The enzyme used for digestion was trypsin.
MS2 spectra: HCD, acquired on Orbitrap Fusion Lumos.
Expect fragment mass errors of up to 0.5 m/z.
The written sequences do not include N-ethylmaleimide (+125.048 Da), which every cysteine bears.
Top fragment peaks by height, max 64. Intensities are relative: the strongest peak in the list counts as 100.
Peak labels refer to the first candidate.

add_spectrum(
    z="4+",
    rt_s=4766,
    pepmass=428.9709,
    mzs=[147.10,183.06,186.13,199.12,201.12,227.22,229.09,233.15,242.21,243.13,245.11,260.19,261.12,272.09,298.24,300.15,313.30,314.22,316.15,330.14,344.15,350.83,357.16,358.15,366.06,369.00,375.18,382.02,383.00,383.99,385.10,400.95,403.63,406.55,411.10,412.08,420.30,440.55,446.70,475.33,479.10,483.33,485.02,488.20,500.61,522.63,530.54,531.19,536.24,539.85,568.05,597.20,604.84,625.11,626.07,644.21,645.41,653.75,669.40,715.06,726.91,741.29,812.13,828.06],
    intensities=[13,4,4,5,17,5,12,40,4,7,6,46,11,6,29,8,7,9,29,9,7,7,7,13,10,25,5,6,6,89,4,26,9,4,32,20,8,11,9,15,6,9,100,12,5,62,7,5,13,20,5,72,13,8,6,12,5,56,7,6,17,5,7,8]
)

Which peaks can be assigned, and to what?
147.10 [y1], 233.15 [a2], 242.21 [y2-H2O], 260.19 [y2], 375.18 [y3], 446.70 [y11^3+], 485.02 [y12^3+], 488.20 [y4 or b8^2+], 522.63 [y13^3+], 604.84 [y10^2+], 669.40 [y11^2+], 726.91 [y12^2+]

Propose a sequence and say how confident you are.
FIDEHADFLHIDIK (99%)

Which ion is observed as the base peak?
It is y12^3+ at m/z 485.02: the last 12 residues (DEHADFLHIDIK), charge 3+.

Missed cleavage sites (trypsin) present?
Zero missed sites.